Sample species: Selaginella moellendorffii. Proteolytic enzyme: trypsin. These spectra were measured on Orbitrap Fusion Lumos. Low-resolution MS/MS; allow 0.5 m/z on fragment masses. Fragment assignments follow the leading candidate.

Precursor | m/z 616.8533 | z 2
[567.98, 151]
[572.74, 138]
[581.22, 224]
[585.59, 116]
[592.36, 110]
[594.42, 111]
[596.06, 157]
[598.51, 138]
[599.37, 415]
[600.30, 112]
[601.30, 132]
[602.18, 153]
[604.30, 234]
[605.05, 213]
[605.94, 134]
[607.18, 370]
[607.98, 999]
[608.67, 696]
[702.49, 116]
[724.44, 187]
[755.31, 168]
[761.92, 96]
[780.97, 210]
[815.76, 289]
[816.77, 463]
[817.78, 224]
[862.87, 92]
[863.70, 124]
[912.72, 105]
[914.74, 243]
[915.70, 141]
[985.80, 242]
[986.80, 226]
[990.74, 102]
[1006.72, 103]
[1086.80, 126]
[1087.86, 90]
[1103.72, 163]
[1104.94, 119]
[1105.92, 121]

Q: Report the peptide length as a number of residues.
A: The peptide has 11 residues.

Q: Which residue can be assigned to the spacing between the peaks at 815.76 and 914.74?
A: That is a gap of 98.98, so it matches valine (V) (residue mass 99.07).

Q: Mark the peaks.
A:
702.49,b6
815.76,b7
914.74,b8
985.80,b9
1086.80,b10
607.98,precursor-H2O++
915.70,b8 M+1
1087.86,b10 M+1

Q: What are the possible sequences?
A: RPAFTELVATK - 98%